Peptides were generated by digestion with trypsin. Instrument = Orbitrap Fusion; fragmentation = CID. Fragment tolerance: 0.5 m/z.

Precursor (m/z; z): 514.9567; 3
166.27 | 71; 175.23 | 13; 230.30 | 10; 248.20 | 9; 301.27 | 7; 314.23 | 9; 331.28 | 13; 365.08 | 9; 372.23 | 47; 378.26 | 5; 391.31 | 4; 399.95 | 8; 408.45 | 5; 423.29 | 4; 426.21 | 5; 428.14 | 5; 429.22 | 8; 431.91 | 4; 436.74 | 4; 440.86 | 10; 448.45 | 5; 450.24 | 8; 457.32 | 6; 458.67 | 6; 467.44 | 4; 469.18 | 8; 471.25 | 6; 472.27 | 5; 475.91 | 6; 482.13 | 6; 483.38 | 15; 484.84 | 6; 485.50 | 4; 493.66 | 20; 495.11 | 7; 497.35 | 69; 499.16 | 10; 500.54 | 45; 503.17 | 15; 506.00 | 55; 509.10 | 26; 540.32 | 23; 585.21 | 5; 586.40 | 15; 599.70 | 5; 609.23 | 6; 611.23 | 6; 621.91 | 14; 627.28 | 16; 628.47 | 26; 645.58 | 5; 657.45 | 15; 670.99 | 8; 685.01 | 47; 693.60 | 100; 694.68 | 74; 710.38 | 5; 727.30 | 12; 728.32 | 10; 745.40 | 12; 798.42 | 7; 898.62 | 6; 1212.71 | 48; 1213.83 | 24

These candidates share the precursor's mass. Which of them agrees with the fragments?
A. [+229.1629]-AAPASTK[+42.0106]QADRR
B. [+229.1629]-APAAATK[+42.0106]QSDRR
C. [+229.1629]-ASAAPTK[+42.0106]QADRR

[+229.1629]-AAPASTK[+42.0106]QADRR, listed as A.

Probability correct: 0.99
Explained peaks: {"y2++": 166.27, "y1": 175.23, "b1": 301.27, "y2-NH3 or b5++": 314.23, "y2": 331.28, "b6++": 365.08, "b2": 372.23, "y6++": 408.45, "y3-NH3": 429.22, "b7-H2O++": 440.86, "b3": 469.18, "precursor-H2O+++": 509.10, "b4": 540.32, "y10++": 586.40, "y11++": 621.91, "b5 or y5-H2O": 627.28, "b11++": 685.01, "b6-H2O": 710.38, "y6-NH3": 798.42, "b7": 898.62, "b10": 1212.71, "b10 iso1": 1213.83}